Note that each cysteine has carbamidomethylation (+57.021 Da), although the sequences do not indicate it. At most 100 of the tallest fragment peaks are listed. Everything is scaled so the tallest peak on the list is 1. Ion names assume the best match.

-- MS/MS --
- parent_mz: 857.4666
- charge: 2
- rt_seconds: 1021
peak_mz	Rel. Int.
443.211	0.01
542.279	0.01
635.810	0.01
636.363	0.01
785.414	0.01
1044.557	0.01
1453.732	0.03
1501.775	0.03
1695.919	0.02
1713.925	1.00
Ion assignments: p 1713.925, y14 1501.775, y10 1044.557, b4 443.211, b5 542.279, y12(2+) 636.363, b12(2+) 635.810
Peptide: VLDDVKDN[+0.9840]AAVEIAIK (0.80)

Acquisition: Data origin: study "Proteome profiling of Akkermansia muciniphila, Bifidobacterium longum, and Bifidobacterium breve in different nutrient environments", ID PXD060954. The sample was obtained from Akkermansia muciniphila ATCC BAA-835. Proteins were cut into peptides with trypsin. Tandem mass spectra were obtained on timsTOF Pro.